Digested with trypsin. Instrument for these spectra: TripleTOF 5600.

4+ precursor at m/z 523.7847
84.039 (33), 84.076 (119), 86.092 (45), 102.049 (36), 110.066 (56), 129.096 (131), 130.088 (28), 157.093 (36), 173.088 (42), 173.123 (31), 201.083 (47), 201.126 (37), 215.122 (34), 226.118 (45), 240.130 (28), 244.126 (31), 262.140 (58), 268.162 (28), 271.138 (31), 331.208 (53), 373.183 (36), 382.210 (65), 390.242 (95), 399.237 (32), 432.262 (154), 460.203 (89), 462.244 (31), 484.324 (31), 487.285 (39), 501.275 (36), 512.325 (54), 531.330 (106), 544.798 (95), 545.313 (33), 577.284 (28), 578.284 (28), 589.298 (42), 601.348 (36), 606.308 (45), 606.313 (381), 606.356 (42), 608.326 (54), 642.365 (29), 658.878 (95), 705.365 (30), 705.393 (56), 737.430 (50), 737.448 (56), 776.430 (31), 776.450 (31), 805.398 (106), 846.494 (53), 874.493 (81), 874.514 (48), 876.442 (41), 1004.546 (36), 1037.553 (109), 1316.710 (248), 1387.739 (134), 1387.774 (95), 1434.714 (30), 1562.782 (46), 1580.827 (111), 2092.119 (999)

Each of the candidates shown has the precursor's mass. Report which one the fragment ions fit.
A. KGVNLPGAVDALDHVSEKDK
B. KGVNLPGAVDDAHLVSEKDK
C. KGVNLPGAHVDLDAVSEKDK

C fits best.

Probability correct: 99%
Peak annotations: precursor at 2092.119, b13 at 1316.710, b14 at 1387.739, y3 at 390.242, b11++ at 544.798, internal SEKD at 460.203, b9 at 874.493, b4-NH3 at 382.210, y2 at 262.140, b5 at 512.325, a9 at 846.494, b8 at 737.430, y15-H2O at 1562.782, internal PGA at 226.118, y5 at 606.308, b10++ at 487.285, y4-H2O at 501.275, b12++ at 601.348, y9 at 1004.546, b4 at 399.237, y2-H2O at 244.126, a5 at 484.324, y6 at 705.365, b3-NH3 at 268.162, y1-NH3 at 130.088